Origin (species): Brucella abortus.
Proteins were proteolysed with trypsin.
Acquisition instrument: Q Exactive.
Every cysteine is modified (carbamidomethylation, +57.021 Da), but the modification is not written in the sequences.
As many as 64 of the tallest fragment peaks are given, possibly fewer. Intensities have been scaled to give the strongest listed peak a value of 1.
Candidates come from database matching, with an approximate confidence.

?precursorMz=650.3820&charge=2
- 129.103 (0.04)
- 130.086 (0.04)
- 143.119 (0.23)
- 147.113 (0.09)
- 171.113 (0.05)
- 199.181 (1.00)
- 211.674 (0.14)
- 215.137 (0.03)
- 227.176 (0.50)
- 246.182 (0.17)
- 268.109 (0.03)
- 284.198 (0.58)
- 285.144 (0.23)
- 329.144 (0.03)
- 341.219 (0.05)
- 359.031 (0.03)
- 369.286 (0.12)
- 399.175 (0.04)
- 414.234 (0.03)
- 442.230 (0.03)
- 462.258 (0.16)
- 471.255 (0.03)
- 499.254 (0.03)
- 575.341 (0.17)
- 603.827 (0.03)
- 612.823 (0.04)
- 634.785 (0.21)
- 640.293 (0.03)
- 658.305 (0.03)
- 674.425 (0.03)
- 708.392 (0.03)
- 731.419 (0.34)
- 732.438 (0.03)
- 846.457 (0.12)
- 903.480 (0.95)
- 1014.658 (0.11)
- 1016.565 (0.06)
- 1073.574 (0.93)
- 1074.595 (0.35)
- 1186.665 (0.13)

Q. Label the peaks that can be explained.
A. y1 147.113, y2 246.182, y4 462.258, y5 575.341, y8 846.457, y9 903.480, y10 1016.565, y12 1186.665, b2 227.176, b3 284.198, y1-H2O 129.103, y1-NH3 130.086, a2 199.181, int LG-CO 143.119, int LG 171.113, int LT 215.137, int GDGV 329.144, int LGIG 341.219

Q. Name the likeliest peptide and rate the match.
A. ILGIGDGVLTDVK, 99%

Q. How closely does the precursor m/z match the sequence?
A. The deviation from the calculated m/z of 650.3796 is +3.8 ppm.

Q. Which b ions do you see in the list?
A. b2 and b3.

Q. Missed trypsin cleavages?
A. Missed cleavages: none.